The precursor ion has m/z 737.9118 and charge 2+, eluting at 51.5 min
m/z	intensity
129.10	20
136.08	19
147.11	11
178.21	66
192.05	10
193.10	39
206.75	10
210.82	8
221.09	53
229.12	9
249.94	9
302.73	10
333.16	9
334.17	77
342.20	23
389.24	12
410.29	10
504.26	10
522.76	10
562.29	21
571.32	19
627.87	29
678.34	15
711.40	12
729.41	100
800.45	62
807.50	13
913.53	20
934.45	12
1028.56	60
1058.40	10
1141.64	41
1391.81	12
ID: GYLLDLAPKDLEK
Match confidence: confident
Molecular formula: C68H111N15O21; Monoisotopic mass: 1473.8079 Da; Backbone bonds with an ion: 9 of 12; From protein: DNA-directed RNA polymerase subunit beta' (rpoC, A0QS66); Location: 115-127; Species: Mycolicibacterium smegmatis
Peak annotations: y1-H2O at 129.10, immonium Y at 136.08, y1 at 147.11, a2 at 193.10, b2 at 221.09, internal LD at 229.12, b3 at 334.17, internal LLD at 342.20, y3 at 389.24, y4 at 504.26, b5 at 562.29, y10^2 at 571.32, y11^2 at 627.87, y6-H2O at 711.40, y6 at 729.41, y7 at 800.45, y8 at 913.53, y9 at 1028.56, y10 at 1141.64

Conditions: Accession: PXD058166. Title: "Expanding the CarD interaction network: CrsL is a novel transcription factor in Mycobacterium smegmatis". The sample material stems from Mycolicibacterium smegmatis. Sample conditions: material: cells; genotype: CarD-FLAG; treatment: anhydrotetracycline induction; dose: 1 ng/mL anhydrotetracycline; time: exponential phase (6 h); medium: Middlebrook 7H9 with 0.2% glycerol and 0.05% Tween 80; extract: anti-FLAG immunoprecipitation eluate. Digestion was done with trypsin. For these measurements the instrument was Orbitrap Fusion Lumos and fragmentation was done by HCD.